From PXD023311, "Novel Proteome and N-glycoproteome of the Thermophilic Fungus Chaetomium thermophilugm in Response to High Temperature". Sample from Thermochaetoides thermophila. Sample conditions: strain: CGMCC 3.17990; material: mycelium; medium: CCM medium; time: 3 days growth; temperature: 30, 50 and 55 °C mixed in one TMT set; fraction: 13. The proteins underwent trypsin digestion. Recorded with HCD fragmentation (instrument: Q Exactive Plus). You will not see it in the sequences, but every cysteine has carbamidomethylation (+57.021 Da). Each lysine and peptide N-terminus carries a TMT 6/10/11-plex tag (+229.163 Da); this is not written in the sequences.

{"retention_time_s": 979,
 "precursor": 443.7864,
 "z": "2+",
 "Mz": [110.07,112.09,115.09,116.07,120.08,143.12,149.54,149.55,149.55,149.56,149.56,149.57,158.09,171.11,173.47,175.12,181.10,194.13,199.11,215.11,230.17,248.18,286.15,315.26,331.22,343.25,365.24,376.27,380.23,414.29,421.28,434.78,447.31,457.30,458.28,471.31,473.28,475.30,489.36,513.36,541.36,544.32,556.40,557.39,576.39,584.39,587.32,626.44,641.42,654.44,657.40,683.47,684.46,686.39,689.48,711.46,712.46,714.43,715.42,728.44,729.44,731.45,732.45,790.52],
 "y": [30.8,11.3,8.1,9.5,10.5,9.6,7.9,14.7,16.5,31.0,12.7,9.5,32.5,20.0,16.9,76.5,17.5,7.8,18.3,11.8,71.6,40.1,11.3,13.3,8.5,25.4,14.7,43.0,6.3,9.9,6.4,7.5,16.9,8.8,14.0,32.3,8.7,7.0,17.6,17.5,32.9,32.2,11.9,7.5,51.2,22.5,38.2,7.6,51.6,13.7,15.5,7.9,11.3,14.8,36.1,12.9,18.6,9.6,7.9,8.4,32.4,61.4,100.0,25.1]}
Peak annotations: y1 +R = 175.12, y5 = 473.28, y6 +A = 544.32, b1 +L = 343.25, b2 +A = 414.29, b3 +G = 471.31, b4 +L = 584.39, b5 +G = 641.42, b6 +A = 712.46, y1-NH3 = 158.09, y3-NH3 = 286.15, a1 = 315.26, a4 = 556.40, a6 = 684.46, precursor-H2O++ = 434.78, imm(R-NH3) = 112.09, intact tag = 230.17
Candidates:
1. LAGLGAR (99%)
Modifications: only the fixed ones | Calculated mass: 885.5599 Da | Cleavages seen: 6 of 6 | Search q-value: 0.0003 | Neutral mass: 885.558 Da | Residues the ladder does not order: none